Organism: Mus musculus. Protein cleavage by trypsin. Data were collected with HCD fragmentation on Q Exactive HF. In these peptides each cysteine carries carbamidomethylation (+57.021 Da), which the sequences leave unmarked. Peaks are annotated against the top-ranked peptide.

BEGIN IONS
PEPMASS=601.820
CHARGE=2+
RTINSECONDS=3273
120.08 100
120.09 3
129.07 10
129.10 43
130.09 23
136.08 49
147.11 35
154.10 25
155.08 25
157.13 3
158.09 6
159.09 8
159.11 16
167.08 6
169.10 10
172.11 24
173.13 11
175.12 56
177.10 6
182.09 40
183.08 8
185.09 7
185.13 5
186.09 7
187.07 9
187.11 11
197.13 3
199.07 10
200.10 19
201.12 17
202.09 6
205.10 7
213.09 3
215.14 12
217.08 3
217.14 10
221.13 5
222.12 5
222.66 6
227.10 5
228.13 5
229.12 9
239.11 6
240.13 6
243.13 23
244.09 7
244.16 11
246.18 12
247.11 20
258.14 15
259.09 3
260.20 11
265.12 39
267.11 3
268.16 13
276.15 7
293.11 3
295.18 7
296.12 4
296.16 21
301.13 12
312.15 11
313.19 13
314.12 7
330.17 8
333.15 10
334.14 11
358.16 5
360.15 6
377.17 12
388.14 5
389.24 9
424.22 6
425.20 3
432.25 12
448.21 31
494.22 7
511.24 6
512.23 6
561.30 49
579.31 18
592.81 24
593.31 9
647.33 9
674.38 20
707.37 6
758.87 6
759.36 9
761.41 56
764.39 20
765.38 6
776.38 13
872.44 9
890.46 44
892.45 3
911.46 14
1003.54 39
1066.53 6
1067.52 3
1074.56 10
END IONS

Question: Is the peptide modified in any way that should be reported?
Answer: The answer is no.

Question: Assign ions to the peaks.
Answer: 761.41 y7, 175.12 y1, 561.30 y5, 890.46 y8, 182.09 b2-H2O, 1003.54 y9, 448.21 y4, 592.81 prec-H2O++, 172.11 a2, 296.16 b3-NH3, 674.38 y6, 200.10 b2, 313.19 b3, 377.17 y3, 312.15 LES-H2O internal, 593.31 prec-NH3++, 872.44 y8-H2O, 183.08 b2-NH3, 330.17 LES internal, 295.18 b3-H2O, 360.15 y3-NH3, 424.22 b4-H2O, 512.23 b5-NH3, 158.09 y1-NH3, 425.20 b4-NH3

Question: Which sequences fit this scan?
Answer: QALESILASDR, firm
Probably co-isolated: EYFGQFGEVK, charge 2, m/z 602.28; its peaks: 147.11 y1, 246.18 y2, 293.11 b2, 432.25 y4, 579.31 y5, 707.37 y6, 764.39 y7, 911.46 y8